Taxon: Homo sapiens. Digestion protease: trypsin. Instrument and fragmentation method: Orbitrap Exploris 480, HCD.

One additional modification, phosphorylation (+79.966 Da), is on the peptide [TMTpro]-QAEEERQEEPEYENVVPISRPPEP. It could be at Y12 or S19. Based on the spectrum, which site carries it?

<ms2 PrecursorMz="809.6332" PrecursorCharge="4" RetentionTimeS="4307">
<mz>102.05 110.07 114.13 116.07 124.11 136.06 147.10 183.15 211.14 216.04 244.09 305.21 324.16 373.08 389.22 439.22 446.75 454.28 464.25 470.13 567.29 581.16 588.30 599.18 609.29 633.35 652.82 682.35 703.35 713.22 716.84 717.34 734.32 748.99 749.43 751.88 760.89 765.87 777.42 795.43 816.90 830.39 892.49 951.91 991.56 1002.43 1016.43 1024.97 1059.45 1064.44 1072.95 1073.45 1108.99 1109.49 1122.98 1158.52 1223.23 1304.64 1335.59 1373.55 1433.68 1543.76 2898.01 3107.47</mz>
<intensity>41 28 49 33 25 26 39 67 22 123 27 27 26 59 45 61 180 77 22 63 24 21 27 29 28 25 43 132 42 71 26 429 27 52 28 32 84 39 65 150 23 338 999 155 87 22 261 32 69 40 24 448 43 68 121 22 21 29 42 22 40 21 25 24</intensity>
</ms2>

The site is Y12, that is, [TMTpro]-QAEEERQEEPEY[Phospho]ENVVPISRPPEP. The ions y8 at 892.49, b13^2 at 1016.43 and b14^2 at 1073.45 fit Y12 and not S19.

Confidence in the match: confident
Labelled peaks: 102.05 -> immonium E | 116.07 -> y1 | 183.15 -> int(PI-CO) | 211.14 -> int(PI) | 216.04 -> immonium Y(ph) | 244.09 -> int(EN) | 305.21 -> cleaved tag | 324.16 -> y3-H2O | 373.08 -> int(EY[Phospho]) | 389.22 -> y7-H2O^2 | 439.22 -> y4 | 446.75 -> y8^2 | 454.28 -> int(PISR) | 470.13 -> int(PEY[Phospho]) | 588.30 -> b7^2 | 599.18 -> int(EPEY[Phospho]) | 633.35 -> b3 | 652.82 -> b8^2 | 682.35 -> y6 | 713.22 -> int(PEY[Phospho]EN) | 717.34 -> b9^2 | 765.87 -> b10^2 | 777.42 -> y7-H2O | 795.43 -> y7 | 830.39 -> b11^2 | 892.49 -> y8 | 951.91 -> b12^2 | 991.56 -> y9 | 1016.43 -> b13^2 | 1064.44 -> b14-H2O^2 | 1073.45 -> b14^2 | 1122.98 -> b15^2 | 1304.64 -> b8 | 1433.68 -> b9